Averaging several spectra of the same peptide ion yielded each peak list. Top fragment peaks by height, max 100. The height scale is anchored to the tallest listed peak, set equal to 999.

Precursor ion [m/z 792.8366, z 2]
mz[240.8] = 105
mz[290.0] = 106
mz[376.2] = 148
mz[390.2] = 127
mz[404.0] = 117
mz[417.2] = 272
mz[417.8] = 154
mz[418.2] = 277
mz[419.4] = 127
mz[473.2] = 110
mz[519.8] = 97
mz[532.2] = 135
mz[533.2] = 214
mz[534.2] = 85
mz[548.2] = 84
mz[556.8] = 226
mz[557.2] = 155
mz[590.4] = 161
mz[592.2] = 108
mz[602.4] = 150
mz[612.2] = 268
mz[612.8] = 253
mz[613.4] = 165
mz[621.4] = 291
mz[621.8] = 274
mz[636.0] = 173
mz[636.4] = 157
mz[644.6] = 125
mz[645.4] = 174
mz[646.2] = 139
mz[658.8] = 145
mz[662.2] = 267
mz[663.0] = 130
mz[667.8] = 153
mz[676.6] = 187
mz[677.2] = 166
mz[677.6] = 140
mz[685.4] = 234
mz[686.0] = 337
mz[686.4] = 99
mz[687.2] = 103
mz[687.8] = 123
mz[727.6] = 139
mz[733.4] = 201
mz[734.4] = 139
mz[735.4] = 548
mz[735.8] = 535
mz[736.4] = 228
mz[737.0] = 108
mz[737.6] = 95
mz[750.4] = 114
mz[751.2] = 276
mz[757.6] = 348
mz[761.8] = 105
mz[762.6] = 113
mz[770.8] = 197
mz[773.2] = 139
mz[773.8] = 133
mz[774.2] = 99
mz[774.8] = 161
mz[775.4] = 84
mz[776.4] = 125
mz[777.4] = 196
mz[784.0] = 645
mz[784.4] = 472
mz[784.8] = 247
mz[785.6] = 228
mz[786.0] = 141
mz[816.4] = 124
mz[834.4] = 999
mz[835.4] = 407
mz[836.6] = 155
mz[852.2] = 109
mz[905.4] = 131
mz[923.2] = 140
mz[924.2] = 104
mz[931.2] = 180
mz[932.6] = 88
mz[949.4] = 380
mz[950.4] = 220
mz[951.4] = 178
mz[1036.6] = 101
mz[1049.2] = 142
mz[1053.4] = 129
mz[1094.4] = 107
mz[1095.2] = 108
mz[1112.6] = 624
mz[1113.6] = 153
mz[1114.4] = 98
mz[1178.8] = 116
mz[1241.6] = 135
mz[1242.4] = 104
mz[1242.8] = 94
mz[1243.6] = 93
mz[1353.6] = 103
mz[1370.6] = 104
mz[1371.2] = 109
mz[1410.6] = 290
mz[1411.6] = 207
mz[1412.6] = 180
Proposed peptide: DVEEYDTAEDKDR - firm
Bond coverage: 12 of 12
Order not fixed by the main ion series: none
Annotation:
| m/z | ion |
|---|---|
| 290.0 | y(2) |
| 418.2 | y(3) |
| 473.2 | b(4) |
| 533.2 | y(4) |
| 534.2 | y(4) iso1 |
| 556.8 | y(9)^2+ |
| 621.4 | y(10)^2+ |
| 636.4 | b(5) |
| 662.2 | y(5) |
| 686.0 | y(11)^2+ |
| 733.4 | y(6) |
| 735.4 | y(12)^2+ |
| 751.2 | b(6) |
| 784.0 | prec-H2O^2+ |
| 834.4 | y(7) |
| 835.4 | y(7) iso1 |
| 852.2 | b(7) |
| 905.4 | b(8)-H2O |
| 923.2 | b(8) |
| 924.2 | b(8) iso1 |
| 949.4 | y(8) |
| 950.4 | y(8) iso1 |
| 1112.6 | y(9) |
| 1113.6 | y(9) iso1 |
| 1241.6 | y(10) |
| 1242.4 | y(10) iso1 |
| 1370.6 | y(11) |
| 1410.6 | b(12) |
| 1411.6 | b(12) iso1 |

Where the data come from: Sample source (organism): Danio rerio. These are CID spectra. Expect fragment mass errors of up to 0.5 m/z.